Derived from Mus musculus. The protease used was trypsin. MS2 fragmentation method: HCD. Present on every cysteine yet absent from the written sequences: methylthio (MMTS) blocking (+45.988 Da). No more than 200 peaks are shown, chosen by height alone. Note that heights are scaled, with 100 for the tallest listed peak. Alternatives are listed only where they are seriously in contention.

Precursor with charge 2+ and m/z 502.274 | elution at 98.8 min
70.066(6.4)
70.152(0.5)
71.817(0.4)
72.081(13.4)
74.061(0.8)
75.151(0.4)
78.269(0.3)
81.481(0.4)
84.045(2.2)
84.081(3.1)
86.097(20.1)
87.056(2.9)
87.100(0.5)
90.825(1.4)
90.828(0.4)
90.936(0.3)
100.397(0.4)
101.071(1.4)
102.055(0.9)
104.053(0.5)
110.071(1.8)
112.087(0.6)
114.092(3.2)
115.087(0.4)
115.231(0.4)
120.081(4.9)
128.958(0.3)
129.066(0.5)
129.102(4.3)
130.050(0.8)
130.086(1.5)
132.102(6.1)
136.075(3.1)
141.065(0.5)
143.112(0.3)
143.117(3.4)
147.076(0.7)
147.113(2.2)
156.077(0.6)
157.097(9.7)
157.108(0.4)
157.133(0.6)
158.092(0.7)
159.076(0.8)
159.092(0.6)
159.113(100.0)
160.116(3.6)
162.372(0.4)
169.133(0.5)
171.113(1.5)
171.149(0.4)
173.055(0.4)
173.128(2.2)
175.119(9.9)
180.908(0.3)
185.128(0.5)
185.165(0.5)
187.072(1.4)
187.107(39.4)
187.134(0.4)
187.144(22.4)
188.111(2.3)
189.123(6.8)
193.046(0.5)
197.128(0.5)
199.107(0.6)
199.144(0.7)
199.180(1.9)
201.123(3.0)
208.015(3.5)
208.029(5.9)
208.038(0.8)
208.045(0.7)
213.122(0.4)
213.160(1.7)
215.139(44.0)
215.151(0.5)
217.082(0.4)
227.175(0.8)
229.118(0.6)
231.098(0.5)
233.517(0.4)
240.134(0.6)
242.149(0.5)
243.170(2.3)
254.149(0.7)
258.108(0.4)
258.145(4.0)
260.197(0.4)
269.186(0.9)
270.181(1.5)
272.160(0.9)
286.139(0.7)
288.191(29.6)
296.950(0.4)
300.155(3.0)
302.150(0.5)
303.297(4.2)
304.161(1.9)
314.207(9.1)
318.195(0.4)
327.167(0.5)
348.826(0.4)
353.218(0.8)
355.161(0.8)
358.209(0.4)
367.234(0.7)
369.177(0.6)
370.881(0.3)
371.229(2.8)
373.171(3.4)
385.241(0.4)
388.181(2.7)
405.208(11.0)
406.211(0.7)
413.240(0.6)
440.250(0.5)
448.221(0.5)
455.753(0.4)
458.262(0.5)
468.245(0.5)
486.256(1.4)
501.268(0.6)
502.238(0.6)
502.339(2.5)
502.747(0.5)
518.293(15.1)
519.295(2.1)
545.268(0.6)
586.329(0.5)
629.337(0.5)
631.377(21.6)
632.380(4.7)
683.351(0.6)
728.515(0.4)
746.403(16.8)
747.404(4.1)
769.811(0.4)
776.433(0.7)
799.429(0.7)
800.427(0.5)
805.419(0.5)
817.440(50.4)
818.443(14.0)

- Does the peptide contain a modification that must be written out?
  Modifications to report: none.

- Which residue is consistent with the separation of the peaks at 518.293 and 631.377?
  The observed gap, 113.084, agrees with the residue mass of leucine or isoleucine (L/I), 113.084.

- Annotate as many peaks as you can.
  y1+ +R (175.119), y2+ +E (304.161), y3+ +T (405.208), y4+ +I (518.293), y5+ +L (631.377), y6+ +D (746.403), y7+ +A (817.440), b2+ +SV (187.107), b3+ +A (258.145), b4+ +D (373.171), b5+ +L (486.256), y1-H2O+ (157.108), y1-NH3+ (158.092), y3-NH3+ (388.181), y7-H2O+ (799.429), b3-H2O+ (240.134), b4-H2O+ (355.161), b5-H2O+ (468.245), a2+ (159.113), a5+ (458.262), int VA-CO (143.117), int AD-CO (159.076), int VA (171.113), int AD (187.072), int IT-CO (187.144), int IT-H2O (197.128), int LI-CO (199.180), int DL-CO (201.123), int IT (215.139), int LI (227.175), int DL (229.118), int TE (231.098), int VAD (286.139), int ADL (300.155), int ADLI (413.240), immonium V (72.081), immonium T (74.061), immonium E-H2O (84.045), immonium L/I (86.097), immonium E (102.055), immonium R-NH3 (112.087), immonium L/I isotope (87.100), a2+ isotope (160.116), b2+ isotope (188.111), y3+ isotope (406.211), y4+ isotope (519.295), y5+ isotope (632.380), y6+ isotope (747.404), y7-H2O+ isotope (800.427), y7+ isotope (818.443)

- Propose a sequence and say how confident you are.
  SVADLITER (99%)